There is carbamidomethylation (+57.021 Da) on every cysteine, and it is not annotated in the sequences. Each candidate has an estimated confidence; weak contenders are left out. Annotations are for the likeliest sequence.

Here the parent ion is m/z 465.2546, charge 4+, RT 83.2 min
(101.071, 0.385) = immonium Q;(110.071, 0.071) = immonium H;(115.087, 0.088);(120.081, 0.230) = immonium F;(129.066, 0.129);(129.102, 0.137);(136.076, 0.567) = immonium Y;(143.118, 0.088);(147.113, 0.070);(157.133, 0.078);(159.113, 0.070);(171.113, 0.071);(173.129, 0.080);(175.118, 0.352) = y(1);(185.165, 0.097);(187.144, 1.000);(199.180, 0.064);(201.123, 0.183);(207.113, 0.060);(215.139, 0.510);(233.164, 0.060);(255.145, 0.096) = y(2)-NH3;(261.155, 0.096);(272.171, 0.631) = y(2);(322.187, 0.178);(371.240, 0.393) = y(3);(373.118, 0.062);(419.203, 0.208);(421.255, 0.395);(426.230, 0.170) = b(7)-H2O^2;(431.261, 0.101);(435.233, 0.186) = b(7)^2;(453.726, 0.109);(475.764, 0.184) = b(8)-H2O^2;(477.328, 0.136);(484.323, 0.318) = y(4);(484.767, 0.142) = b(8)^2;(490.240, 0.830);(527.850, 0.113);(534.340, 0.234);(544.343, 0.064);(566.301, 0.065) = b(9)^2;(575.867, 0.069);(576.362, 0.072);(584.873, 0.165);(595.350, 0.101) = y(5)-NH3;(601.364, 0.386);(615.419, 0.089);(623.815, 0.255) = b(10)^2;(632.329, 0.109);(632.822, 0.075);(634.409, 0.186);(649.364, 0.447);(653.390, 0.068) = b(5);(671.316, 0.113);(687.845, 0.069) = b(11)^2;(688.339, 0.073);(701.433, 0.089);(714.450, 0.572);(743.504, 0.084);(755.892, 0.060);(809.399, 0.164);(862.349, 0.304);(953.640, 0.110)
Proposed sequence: RLFVHESVYDQLVPR
Estimated probability: 99%
Theoretical neutral mass: 1856.9897 Da | Error: -0.2 ppm | Share of listed intensity explained: 34% | Cleavages seen: 9 of 14 | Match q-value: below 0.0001
Likely interfering peptide: RFDAPCDLVFR/3 at m/z 465.90, with 322.187 -> y(2), 419.203 -> b(3), 421.255 -> y(3), 490.240 -> b(4), 534.340 -> y(4), 649.364 -> y(5), 809.399 -> y(6), 862.349 -> b(7)

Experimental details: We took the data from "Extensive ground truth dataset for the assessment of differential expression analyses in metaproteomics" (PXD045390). Digested with trypsin. Instrument and fragmentation method: Orbitrap Exploris 480, HCD.